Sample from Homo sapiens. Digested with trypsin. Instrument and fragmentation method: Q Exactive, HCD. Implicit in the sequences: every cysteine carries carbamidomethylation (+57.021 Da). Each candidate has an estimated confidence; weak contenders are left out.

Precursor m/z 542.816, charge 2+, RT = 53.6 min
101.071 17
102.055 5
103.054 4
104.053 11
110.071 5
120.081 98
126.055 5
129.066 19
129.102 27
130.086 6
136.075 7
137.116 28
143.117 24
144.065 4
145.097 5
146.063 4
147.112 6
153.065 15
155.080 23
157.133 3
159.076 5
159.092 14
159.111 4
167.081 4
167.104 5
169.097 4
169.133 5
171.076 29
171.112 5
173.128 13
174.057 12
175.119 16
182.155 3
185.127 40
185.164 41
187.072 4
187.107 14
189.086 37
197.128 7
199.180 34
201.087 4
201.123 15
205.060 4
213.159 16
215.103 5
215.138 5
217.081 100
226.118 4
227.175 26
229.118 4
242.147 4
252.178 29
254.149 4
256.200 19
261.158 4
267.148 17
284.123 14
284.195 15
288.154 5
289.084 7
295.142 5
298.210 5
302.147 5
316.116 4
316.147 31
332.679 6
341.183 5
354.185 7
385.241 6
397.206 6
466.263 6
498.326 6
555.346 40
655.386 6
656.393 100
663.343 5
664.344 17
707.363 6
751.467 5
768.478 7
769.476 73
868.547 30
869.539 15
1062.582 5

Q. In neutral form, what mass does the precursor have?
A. Mass (neutral) 1083.617 Da, computed as (m/z − 1.00728) × 2.

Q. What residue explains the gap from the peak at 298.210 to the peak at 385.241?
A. The peaks are 87.031 apart, matching serine (S) with residue mass 87.032.

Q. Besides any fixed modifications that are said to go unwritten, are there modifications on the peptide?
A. Modified: yes (a heavy SILAC label on R10).

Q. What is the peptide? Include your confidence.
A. TDVLTGLSIR[Label:13C(6)15N(4)]
Confidence: 99%

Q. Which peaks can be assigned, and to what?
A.
m/z 656.393: y6
m/z 217.081: b2
m/z 769.476: y7
m/z 185.127: y1
m/z 555.346: y5
m/z 189.086: a2
m/z 316.147: b3
m/z 868.547: y8
m/z 385.241: y3
m/z 498.326: y4
m/z 751.467: y7-18
m/z 298.210: y2
m/z 288.154: a3

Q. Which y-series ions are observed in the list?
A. y1, y2, y3, y4, y5, y6, y7 and y8.

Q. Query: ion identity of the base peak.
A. At m/z 656.393: y6, corresponding to the last 6 residues (TGLSIR), charge 1+.